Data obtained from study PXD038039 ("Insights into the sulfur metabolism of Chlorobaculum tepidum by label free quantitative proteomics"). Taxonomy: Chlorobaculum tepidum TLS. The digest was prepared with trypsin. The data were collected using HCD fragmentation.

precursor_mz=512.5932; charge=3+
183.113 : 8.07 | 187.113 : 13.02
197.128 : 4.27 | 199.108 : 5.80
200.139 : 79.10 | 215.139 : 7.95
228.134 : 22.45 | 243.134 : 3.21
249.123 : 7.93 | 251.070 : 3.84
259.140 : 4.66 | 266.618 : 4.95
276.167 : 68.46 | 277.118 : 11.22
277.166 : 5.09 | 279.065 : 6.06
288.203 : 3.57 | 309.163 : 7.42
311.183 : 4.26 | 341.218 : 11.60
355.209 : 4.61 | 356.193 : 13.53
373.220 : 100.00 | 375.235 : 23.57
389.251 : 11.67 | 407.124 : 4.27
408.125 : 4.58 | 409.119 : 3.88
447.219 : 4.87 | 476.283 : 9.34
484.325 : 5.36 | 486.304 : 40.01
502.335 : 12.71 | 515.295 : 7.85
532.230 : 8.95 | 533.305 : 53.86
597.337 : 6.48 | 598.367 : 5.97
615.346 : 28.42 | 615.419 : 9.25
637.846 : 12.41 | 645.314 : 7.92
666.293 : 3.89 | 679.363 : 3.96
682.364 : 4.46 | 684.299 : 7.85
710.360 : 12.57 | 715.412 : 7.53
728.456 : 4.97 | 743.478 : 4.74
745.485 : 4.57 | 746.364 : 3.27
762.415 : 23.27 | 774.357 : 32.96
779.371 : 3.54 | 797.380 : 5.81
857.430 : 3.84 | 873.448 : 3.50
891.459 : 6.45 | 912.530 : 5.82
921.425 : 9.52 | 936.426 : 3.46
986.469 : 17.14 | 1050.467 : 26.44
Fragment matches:
ion	m/z
y3	373.220
y2	276.167
y4	486.304
b7	774.357
y5	615.346
b9	1050.467
y6	762.415
b9-CH4SO	986.469
y3-NH3	356.193
y3^2	187.113
b7-CH4SO	710.360
y10^2	637.846
int(EF)	277.118
b8	921.425
b5	532.230
int(LE-CO)	215.139
int(EF-CO)	249.123
b6	645.314
y5-H2O	597.337
y7	891.459
int(PT)	199.108
b5^2	266.618
y2-NH3	259.140
y3-H2O	355.209
b8-CH4SO	857.430
y7-H2O	873.448
a7	746.364
int(LE)	243.134
Ranking:
- GGM(ox)NRLEFEIPTR - 99%
PTMs: oxidation on M3 | Formula: C65H106N20O21S | Precursor error: +1.0 ppm | Intensity explained: 57% | Backbone bonds with an ion: 8 of 12 | Species: Chlorobaculum tepidum | Precursor neutral mass: 1534.758 Da